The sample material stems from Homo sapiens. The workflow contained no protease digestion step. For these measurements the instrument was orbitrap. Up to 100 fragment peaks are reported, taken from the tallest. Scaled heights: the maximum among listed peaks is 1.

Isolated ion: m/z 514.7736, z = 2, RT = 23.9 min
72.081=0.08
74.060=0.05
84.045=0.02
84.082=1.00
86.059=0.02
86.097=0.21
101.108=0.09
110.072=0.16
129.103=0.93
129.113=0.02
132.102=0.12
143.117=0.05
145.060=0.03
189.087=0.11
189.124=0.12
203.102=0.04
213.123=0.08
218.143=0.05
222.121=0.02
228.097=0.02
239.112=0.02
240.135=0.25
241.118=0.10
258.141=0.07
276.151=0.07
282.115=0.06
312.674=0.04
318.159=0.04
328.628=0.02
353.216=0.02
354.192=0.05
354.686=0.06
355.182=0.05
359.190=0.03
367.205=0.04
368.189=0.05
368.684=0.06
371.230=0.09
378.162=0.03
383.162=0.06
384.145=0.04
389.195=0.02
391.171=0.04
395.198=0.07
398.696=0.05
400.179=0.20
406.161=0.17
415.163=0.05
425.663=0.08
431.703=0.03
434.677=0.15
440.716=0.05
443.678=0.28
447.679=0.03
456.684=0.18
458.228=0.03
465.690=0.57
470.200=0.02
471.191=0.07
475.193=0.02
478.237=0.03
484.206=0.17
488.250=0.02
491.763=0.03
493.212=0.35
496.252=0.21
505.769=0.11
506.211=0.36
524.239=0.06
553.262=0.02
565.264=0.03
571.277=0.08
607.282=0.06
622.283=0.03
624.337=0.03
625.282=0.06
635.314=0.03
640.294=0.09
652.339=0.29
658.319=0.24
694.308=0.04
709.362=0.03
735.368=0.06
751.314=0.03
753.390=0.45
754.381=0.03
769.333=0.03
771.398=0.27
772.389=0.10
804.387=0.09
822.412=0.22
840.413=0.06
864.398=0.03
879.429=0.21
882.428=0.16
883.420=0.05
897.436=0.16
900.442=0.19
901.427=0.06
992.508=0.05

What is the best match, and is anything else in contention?
KEISGHTSGI
Confidence: 99%

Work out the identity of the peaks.
74.060: imm(T) | 84.045: imm(E-18) | 84.082: imm(K-17) | 86.097: imm(L/I) | 101.108: a1 | 110.072: imm(H) | 132.102: y1 | 189.124: y2 | 240.135: b2-18 | 241.118: b2-17 | 258.141: b2 | 276.151: y3 | 318.159: b6-17^2+ | 353.216: b3-18 | 359.190: y4-18 | 368.189: b7-18^2+ | 368.684: b7-17^2+ | 371.230: b3 | 440.716: b9-17^2+ | 496.252: y5-18 | 505.769: p-18^2+ | 553.262: y6-18 | 571.277: y6 | 635.314: b6-17 | 640.294: y7-18 | 652.339: b6 | 658.319: y7 | 735.368: b7-18 | 753.390: b7 | 771.398: y8 | 822.412: b8-18 | 840.413: b8 | 879.429: b9-18 | 882.428: y9-18 | 897.436: b9 | 900.442: y9

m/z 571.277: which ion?
The signal at m/z 571.277 corresponds to y6, namely the last 6 residues (GHTSGI), charge 1+.

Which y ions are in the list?
y1, y2, y3, y6, y7, y8 and y9.

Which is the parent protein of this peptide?
Serine-threonine kinase receptor-associated protein (STRAP, Q9Y3F4), residues 137 to 146.